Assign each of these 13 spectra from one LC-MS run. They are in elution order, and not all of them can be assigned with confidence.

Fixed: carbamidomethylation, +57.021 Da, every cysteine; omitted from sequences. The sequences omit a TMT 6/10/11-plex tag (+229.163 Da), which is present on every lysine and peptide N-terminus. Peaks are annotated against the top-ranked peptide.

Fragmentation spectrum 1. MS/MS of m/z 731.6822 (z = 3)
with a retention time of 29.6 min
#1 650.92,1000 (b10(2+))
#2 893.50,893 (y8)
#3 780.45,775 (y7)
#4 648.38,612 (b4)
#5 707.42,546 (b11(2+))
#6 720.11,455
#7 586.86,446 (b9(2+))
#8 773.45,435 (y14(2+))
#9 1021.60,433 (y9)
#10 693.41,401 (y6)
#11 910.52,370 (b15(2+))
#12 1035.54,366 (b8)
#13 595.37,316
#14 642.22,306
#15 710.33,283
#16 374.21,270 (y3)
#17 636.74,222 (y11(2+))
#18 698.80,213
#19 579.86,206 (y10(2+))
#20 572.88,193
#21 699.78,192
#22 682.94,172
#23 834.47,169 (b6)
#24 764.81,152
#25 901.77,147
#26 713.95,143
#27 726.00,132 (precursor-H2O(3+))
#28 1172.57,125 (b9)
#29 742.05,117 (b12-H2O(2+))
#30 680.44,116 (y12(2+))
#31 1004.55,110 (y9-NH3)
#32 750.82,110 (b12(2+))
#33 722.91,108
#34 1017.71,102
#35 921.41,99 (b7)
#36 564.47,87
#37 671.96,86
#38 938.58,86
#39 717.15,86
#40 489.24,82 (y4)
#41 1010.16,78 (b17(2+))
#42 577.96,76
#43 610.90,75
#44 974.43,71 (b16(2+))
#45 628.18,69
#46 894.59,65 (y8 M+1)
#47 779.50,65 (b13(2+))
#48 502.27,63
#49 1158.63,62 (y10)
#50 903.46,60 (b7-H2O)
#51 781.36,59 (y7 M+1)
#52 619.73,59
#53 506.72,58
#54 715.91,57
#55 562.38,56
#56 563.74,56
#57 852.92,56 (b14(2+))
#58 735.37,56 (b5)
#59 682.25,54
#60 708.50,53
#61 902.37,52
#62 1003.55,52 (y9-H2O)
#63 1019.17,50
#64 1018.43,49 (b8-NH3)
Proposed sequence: ESSN[Deamidated]SVSNHQLSGFDQAR
Confidence in the match: very likely
Modifications: deamidation on N4; Molecular formula: C87[13C]4H142N27[15N]O35; Precursor error: -2.2 ppm; Protein's organism: Homo sapiens; Precursor neutral mass: 2192.025 Da

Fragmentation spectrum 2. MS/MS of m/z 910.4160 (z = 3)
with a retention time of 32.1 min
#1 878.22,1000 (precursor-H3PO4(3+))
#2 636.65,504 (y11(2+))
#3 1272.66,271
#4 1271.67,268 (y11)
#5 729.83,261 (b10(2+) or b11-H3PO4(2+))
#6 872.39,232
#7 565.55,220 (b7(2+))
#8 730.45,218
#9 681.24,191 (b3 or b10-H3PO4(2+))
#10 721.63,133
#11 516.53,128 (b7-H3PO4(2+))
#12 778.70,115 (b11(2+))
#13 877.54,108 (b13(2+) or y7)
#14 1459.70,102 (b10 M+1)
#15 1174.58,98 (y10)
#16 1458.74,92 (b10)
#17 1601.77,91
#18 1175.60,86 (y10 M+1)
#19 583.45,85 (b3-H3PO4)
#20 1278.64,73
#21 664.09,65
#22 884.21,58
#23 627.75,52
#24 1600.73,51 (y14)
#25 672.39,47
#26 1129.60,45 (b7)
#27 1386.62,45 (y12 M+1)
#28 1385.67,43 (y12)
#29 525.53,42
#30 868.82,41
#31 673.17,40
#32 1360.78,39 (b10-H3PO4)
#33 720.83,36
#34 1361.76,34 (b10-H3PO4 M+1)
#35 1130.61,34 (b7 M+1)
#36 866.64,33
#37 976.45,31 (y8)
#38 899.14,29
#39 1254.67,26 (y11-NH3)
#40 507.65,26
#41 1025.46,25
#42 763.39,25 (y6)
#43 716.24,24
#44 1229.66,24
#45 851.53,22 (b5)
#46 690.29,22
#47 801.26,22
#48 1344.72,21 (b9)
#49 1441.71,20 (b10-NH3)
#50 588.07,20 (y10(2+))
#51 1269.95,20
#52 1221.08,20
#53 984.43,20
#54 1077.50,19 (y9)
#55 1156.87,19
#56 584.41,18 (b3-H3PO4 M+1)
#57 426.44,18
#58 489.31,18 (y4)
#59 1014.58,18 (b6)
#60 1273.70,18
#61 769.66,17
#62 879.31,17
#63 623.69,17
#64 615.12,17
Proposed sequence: RQS[Phospho]GLYDSQNPPTVNNCAQDR
Confidence in the match: likely
Precursor neutral mass: 2728.226 Da

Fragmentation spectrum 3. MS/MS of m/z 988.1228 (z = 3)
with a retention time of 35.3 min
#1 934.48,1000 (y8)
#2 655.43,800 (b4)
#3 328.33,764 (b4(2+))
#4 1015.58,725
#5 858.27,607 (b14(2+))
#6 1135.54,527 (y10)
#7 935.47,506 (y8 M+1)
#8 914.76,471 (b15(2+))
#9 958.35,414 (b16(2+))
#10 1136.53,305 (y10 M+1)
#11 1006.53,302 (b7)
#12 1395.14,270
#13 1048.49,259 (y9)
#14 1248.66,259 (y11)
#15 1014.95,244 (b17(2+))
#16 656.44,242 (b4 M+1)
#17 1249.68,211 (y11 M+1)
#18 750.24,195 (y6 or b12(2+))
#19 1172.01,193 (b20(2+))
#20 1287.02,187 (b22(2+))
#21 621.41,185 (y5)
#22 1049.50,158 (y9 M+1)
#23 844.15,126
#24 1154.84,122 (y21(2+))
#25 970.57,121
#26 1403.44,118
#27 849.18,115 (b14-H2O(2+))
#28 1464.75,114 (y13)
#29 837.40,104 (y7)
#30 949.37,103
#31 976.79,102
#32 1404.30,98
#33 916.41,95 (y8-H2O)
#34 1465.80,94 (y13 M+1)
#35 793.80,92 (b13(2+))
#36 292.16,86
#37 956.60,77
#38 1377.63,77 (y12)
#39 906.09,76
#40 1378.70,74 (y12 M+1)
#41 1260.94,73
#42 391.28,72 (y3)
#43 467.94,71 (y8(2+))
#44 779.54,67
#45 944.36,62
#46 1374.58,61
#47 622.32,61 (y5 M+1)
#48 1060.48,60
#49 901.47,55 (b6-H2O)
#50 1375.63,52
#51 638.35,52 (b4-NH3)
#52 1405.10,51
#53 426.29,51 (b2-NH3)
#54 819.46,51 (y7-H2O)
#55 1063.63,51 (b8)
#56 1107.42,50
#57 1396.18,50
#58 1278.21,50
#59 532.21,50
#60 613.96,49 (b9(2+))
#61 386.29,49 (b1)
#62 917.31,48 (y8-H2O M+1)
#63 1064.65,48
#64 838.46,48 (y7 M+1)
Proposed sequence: RGPN[Deamidated]YTSGYGTNSELSNPSETESER
Confidence in the match: near certain
Modifications: deamidation on N4; Molecular formula: C119[13C]4H189N34[15N]O50; Precursor error: +1.3 ppm; Protein's organism: Homo sapiens; Precursor neutral mass: 2961.347 Da

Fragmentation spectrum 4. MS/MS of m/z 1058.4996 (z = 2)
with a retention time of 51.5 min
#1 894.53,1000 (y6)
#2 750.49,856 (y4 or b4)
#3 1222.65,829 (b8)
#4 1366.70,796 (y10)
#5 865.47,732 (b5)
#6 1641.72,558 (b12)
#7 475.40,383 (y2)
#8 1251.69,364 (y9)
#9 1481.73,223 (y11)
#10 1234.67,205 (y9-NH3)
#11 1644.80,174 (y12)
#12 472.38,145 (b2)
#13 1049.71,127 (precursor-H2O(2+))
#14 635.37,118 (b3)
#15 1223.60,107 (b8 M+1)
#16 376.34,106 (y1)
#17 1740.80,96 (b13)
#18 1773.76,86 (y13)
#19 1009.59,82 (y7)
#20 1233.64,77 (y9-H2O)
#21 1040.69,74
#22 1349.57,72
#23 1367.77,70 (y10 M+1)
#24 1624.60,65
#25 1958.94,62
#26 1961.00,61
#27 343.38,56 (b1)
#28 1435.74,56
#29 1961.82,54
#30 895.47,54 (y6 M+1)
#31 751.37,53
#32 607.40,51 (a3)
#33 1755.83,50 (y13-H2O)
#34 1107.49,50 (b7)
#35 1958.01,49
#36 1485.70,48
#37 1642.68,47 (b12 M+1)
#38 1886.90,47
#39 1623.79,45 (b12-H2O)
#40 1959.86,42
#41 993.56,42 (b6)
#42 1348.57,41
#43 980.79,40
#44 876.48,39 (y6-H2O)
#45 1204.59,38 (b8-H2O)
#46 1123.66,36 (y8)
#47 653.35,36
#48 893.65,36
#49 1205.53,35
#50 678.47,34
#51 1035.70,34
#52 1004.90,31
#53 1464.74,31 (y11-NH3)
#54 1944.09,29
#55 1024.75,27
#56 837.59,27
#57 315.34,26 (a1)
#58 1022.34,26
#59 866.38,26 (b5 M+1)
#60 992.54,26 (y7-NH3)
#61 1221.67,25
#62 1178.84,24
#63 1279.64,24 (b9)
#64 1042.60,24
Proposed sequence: IEYN[Deamidated]DQNDGSCDVK
Confidence in the match: likely
Precursor neutral mass: 2114.985 Da

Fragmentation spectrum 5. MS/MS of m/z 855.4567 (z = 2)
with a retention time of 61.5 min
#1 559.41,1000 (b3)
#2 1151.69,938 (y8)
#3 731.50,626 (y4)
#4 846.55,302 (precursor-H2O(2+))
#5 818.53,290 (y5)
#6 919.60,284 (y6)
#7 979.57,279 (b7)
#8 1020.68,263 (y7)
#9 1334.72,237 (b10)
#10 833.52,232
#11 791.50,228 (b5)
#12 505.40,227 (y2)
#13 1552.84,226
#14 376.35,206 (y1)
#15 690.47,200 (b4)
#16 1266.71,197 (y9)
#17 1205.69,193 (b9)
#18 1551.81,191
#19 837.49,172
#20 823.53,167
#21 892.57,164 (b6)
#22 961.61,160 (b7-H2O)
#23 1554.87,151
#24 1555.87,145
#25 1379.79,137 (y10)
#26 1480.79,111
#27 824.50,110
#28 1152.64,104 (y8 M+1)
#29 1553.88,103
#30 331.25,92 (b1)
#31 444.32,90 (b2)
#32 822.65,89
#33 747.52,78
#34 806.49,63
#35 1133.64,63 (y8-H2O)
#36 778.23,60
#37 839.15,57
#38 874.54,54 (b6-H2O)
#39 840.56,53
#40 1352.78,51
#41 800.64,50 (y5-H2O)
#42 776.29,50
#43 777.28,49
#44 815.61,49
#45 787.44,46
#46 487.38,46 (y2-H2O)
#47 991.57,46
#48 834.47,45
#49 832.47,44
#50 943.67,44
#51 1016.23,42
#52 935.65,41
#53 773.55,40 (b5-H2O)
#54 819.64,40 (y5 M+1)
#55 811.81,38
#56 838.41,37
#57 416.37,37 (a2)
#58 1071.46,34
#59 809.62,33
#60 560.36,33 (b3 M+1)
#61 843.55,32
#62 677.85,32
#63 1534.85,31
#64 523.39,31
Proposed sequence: TLN[Deamidated]MTTSPEEK
Confidence in the match: near certain
Modifications: deamidation on N3; Molecular formula: C67[13C]8H126N14[15N]2O26S; Precursor error: +1.7 ppm; Protein's organism: Homo sapiens; Precursor neutral mass: 1708.899 Da

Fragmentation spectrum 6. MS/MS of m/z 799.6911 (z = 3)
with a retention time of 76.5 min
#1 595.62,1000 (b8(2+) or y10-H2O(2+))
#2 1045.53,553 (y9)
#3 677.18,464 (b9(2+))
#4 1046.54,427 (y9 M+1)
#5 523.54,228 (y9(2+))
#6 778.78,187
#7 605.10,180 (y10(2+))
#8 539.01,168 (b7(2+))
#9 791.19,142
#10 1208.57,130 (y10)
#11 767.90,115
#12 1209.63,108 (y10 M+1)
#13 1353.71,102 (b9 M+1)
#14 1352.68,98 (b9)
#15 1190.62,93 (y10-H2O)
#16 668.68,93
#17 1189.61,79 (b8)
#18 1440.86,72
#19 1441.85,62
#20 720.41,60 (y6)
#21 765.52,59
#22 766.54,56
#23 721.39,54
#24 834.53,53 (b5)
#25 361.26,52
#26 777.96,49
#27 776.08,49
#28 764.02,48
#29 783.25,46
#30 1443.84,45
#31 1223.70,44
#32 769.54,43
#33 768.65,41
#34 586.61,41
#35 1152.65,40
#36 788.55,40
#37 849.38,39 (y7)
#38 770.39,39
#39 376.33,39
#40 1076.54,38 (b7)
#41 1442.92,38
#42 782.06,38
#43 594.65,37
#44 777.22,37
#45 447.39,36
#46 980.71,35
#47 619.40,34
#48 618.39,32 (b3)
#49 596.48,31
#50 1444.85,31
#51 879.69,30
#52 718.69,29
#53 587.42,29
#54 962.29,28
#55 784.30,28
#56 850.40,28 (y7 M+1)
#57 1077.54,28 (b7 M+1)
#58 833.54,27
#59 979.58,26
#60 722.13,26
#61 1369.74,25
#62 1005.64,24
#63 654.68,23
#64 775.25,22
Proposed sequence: MPCSEQNLYPVEDEN[Deamidated]GER
Confidence in the match: very likely
Modifications: deamidation on N15; Molecular formula: C96[13C]4H154N25[15N]O38S2; Precursor error: +2.1 ppm; Protein's organism: Homo sapiens; Precursor neutral mass: 2396.051 Da

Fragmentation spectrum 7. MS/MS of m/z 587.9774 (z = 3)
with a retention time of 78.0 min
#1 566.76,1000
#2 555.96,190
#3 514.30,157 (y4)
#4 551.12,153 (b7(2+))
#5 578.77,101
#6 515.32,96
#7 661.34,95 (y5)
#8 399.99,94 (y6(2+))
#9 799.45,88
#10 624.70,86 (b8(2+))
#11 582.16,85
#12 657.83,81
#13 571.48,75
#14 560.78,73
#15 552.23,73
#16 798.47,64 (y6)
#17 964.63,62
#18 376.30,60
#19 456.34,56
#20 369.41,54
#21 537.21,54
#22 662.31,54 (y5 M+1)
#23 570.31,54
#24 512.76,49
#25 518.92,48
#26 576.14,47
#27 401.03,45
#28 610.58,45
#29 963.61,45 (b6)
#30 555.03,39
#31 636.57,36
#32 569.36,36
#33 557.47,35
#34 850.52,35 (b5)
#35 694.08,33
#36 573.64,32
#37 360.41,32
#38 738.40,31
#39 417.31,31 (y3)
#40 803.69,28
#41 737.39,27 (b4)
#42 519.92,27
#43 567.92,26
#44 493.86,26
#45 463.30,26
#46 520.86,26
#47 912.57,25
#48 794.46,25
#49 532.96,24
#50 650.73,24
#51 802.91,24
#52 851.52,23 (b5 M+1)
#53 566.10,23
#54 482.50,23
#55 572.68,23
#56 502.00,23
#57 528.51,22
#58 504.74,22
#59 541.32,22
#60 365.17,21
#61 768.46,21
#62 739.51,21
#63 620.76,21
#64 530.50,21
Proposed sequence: M[Oxidation]MQTILHFPQNR at M+1
Confidence in the match: likely
Next best: MM[Oxidation]QTILHFPQNR at M+1 - long shot
Too few site-determining ions to place the modification firmly.
Protein's organism: Homo sapiens; Precursor neutral mass: 1760.910 Da (M+1 peak)

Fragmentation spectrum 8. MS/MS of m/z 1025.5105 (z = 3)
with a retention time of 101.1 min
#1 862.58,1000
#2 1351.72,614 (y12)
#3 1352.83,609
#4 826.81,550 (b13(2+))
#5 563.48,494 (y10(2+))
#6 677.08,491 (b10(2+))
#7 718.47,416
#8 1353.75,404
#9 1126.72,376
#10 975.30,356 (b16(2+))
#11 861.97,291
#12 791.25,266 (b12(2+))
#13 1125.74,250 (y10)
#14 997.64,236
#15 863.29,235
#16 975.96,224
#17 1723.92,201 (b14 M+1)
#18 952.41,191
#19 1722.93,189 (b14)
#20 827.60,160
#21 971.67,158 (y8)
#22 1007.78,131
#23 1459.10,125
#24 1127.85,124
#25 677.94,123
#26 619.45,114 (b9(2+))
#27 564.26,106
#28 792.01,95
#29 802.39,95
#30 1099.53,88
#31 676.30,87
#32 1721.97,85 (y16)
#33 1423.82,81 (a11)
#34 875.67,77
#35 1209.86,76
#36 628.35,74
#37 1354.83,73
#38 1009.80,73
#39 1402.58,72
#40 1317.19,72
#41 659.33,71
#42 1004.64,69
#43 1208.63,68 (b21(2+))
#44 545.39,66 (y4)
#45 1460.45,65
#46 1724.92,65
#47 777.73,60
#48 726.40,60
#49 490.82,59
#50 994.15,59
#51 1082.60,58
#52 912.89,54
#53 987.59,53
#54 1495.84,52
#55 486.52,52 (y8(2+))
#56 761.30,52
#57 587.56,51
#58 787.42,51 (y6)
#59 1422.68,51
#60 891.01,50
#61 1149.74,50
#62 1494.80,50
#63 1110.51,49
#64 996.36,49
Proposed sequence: NVGRPPEEEDVEAAPEPGPSELLCPR at M+1
Confidence in the match: very likely
Modifications: only the fixed ones; Molecular formula: C128[13C]4H210N35[15N]O46S; Protein's organism: Homo sapiens; Precursor neutral mass: 3073.510 Da (M+1 peak)

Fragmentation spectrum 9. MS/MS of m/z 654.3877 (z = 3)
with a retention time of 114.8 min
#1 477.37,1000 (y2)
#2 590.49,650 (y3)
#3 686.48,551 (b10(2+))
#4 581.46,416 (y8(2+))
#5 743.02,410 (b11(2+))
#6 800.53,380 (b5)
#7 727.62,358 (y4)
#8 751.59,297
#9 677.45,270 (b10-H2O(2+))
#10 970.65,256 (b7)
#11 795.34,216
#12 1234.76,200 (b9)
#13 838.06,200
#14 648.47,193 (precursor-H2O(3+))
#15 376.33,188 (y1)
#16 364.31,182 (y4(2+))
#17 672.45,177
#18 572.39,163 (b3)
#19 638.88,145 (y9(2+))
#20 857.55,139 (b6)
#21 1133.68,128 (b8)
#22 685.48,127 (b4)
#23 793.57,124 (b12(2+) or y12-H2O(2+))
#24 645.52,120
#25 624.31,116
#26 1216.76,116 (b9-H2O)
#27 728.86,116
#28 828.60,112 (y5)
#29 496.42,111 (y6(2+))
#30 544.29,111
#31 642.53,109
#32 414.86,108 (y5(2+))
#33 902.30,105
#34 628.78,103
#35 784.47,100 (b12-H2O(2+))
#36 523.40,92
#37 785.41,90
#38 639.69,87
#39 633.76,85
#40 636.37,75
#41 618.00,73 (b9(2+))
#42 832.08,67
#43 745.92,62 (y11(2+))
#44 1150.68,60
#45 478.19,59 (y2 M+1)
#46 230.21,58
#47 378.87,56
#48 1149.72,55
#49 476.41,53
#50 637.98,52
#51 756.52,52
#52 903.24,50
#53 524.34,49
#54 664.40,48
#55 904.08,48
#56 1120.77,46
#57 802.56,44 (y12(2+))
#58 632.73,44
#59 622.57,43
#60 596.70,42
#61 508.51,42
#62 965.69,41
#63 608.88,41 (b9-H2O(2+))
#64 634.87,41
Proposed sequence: QLTLN[Deamidated]GIYTHITK
Confidence in the match: near certain
Modifications: deamidation on N5; Molecular formula: C84[13C]8H151N19[15N]2O25; Precursor error: +0.7 ppm; Protein's organism: Homo sapiens; Precursor neutral mass: 1960.141 Da

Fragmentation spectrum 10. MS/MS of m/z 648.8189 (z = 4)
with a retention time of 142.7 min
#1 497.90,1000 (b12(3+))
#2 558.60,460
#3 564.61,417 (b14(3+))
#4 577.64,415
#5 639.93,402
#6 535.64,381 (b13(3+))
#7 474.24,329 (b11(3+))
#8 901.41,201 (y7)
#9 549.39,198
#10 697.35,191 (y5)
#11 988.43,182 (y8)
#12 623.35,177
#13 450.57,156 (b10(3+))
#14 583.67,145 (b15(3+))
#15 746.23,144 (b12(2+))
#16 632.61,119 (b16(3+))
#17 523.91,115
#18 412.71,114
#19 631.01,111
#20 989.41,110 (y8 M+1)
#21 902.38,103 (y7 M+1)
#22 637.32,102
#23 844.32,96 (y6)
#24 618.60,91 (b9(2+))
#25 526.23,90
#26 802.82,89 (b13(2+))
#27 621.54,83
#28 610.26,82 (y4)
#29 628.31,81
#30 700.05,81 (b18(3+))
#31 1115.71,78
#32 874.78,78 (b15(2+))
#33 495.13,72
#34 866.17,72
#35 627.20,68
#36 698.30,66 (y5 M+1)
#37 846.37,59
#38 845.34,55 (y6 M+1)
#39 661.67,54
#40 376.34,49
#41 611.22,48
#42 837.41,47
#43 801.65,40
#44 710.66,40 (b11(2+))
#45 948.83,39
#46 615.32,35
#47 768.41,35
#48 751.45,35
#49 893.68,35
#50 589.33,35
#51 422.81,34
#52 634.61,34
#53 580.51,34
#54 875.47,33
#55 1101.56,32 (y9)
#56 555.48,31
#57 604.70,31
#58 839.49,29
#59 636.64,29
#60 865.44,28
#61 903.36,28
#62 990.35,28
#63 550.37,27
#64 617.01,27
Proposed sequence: GIHGM[Oxidation]FPLHLAALSGFSDCCR at M+1
Confidence in the match: near certain
Modifications: oxidation on M5; Molecular formula: C110[13C]4H176N31[15N]O31S3; Protein's organism: Homo sapiens; Precursor neutral mass: 2591.246 Da (M+1 peak)

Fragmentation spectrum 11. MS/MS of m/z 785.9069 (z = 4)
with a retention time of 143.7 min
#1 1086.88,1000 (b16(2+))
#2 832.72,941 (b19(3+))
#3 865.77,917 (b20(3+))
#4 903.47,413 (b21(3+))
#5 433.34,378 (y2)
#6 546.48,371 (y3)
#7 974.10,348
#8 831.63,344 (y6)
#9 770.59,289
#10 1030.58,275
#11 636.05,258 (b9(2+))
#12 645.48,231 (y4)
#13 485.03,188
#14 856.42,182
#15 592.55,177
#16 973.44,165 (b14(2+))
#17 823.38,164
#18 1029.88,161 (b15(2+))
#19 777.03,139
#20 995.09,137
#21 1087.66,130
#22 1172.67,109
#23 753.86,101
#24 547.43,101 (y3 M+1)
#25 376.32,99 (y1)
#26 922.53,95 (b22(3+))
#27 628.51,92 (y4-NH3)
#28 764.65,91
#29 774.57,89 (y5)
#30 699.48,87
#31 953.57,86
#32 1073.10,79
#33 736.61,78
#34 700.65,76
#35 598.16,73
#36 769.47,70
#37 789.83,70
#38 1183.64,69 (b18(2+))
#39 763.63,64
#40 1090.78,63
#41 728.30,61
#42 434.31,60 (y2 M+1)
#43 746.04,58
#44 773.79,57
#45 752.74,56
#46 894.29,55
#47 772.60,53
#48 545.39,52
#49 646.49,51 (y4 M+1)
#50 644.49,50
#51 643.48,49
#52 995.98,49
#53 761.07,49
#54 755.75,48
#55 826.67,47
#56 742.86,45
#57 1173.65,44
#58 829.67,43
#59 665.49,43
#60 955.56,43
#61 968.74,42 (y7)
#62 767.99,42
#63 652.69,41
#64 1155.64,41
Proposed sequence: CSSSYSQQIFRPCDLIHGEVLGK at M+1
Confidence in the match: likely
Next best: CSSSYSQQ[Deamidated]IFRPCDLIHGEVLGK - long shot
Either deamidation, or the instrument picked a heavier isotope.
Protein's organism: Homo sapiens; Precursor neutral mass: 3139.598 Da (M+1 peak)

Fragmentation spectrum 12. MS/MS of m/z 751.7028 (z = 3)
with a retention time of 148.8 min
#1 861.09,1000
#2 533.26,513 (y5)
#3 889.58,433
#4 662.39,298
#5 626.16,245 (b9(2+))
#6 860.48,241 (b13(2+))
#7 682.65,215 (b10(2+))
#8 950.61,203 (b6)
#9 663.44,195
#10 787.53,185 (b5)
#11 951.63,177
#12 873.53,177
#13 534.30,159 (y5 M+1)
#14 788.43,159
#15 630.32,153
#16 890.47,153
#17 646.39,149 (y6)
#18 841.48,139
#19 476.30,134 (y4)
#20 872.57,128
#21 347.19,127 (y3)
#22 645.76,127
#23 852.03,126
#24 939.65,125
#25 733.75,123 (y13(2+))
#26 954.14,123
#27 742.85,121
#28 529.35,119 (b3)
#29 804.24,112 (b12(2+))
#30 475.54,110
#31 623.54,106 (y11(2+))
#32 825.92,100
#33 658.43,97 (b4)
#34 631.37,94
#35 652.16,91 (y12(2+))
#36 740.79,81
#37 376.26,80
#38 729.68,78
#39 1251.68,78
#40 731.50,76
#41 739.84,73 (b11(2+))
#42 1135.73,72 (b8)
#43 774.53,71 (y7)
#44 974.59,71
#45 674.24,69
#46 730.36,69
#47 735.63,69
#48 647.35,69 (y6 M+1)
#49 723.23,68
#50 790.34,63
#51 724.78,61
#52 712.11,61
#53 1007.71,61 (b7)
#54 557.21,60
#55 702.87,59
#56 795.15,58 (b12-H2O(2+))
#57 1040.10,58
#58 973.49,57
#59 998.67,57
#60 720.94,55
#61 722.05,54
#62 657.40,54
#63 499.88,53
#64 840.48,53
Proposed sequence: SVLEEYGQDLDQLGEGDR at M+1
Confidence in the match: near certain
Modifications: only the fixed ones; Molecular formula: C92[13C]4H151N24[15N]O37; Protein's organism: Homo sapiens; Precursor neutral mass: 2252.087 Da (M+1 peak)

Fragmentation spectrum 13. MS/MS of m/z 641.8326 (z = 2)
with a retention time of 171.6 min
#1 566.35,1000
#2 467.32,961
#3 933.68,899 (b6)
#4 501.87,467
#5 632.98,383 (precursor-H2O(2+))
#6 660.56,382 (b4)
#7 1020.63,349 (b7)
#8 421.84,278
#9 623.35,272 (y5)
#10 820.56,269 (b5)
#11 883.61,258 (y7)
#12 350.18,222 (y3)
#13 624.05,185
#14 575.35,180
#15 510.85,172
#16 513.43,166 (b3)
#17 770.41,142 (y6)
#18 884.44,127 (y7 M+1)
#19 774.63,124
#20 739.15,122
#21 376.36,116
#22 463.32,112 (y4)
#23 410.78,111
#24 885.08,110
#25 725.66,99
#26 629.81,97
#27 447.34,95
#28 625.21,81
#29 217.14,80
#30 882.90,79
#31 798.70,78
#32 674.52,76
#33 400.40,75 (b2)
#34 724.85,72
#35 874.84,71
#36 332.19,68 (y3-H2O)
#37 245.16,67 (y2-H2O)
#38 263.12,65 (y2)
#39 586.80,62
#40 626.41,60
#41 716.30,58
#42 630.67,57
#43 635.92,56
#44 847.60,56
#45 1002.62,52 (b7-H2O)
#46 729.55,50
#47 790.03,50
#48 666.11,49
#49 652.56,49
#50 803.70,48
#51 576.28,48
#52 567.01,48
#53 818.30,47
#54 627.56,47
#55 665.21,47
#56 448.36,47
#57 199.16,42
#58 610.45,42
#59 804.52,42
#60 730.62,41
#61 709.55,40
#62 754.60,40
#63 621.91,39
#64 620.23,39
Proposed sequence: AVLFCLSED
Confidence in the match: near certain
Modifications: only the fixed ones; Molecular formula: C54[13C]4H92N11[15N]O18S; Precursor error: +2.2 ppm; Protein's organism: Homo sapiens; Precursor neutral mass: 1281.651 Da; Specificity: one end was not made by the enzyme

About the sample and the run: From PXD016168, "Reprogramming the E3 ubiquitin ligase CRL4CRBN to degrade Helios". The sample analysed here came from Homo sapiens. The sample: run type: fraction series; strain: Jurkat; material: cells; health: T-cell acute lymphoblastic leukemia cell line; time: 4 hours; tmt channels: vehicle (DMSO) x3, ALV1 1 µM, ALV2 1 µM; fraction: 16. Digestion protease: trypsin. Fragmentation by CID; spectra measured on Orbitrap Fusion Lumos. The fragment scans are low resolution (about ±0.5 m/z).